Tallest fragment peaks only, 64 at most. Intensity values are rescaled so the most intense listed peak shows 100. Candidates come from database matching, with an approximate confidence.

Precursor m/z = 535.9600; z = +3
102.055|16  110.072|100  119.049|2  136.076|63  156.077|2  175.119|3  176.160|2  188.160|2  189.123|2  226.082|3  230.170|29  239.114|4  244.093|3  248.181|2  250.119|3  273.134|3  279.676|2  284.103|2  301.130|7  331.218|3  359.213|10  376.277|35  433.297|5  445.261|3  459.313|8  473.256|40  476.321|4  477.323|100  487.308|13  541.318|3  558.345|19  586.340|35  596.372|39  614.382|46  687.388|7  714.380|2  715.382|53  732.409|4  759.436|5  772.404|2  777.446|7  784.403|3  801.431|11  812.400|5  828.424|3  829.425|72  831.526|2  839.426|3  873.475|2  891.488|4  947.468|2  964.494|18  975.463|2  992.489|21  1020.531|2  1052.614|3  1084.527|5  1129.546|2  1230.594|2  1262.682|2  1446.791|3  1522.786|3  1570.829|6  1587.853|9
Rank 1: [TMT6plex]-ENIENYHTK[TMT6plex], 0.99
PTMs: a TMT 6/10/11-plex tag on the N-terminus and a TMT 6/10/11-plex tag on K9
Formula: C65[13C]8H114N16[15N]2O22
Theoretical neutral mass: 1604.8564 Da
Intensity explained: 89%
Bonds covered: 8 of 8
Order not shown by the fragments: none
Fragment assignments: 102.055 imm E; 110.072 imm H; 136.076 imm Y; 226.082 internal EN-H2O; 230.170 whole tag; 239.114 internal HT; 244.093 internal EN; 273.134 internal YH-CO; 301.130 internal YH; 331.218 a1; 359.213 b1; 376.277 y1; 445.261 a2; 459.313 y2-H2O; 473.256 b2; 477.323 y2; 558.345 a3; 586.340 b3; 596.372 y3-H2O; 614.382 y3; 687.388 a4; 715.382 b4; 759.436 y4-H2O; 777.446 y4; 801.431 a5; 812.400 b5-NH3; 829.425 b5; 873.475 y5-H2O; 891.488 y5; 964.494 a6; 975.463 b6-NH3; 992.489 b6; 1020.531 y6; 1129.546 b7; 1230.594 b8

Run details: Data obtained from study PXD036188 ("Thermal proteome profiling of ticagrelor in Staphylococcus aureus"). The sample originates from Staphylococcus aureus. Experimental condition: tmt mix: ticagrelor doses and temperatures (2D thermal proteome profiling). Digestion: trypsin. Analysis was carried out on Q Exactive.